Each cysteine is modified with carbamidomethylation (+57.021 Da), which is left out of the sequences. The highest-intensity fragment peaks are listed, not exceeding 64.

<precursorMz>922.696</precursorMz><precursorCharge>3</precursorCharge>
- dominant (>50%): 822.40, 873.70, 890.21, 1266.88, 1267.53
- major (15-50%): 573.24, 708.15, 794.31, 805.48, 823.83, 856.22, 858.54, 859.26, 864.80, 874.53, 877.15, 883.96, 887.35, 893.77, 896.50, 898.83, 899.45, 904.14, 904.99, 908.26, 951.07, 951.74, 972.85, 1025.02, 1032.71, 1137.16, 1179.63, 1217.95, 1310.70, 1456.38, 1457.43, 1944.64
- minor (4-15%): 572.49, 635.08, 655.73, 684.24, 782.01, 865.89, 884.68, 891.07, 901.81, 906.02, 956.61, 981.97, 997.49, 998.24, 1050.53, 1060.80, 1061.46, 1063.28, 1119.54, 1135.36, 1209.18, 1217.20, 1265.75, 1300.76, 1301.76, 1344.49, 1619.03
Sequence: ETENVES(ph)EDDDIMEVENPMM(ox)VSK, probability 0.45; alternatively ETENVES(ph)EDDDIMEVENPM(ox)MVSK, probability 0.35; alternatively ET(ph)ENVESEDDDIMEVENPMM(ox)VSK, probability 0.15
Neutral mass: 2765.066 Da
Peaks accounted for for the leading candidate: 708.15 y6, 822.40 y7 +N, 951.07 y8 +E, 1050.53 y9 +V, 1179.63 y10 +E, 655.73 y11^2 +M, 884.68 y15^2, 1032.71 y17^2 +S(ph)E, 573.24 b5, 1456.38 b12, 794.31 b13^2 +M, 908.26 b15^2 +EV, 1944.64 b16 +E, 972.85 b16^2, 1266.88 b21^2, 684.24 b6-H2O, 899.45 b15-H2O^2, 859.26 b15-H3PO4^2 or b14^2, 1310.70 b22^2 or y11, 890.21 p-H3PO4^3, 1457.43 b12+i

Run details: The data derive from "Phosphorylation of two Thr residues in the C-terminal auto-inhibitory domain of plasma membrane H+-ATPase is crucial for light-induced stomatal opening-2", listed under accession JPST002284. Biological source: Arabidopsis thaliana. Recorded for this sample: material: guard cell protoplasts; extract: phosphopeptide enrichment (HAMMOC titania). Protein cleavage by trypsin. These spectra were measured on LTQ Orbitrap. Fragments were measured at unit resolution, so match them within 0.5 m/z.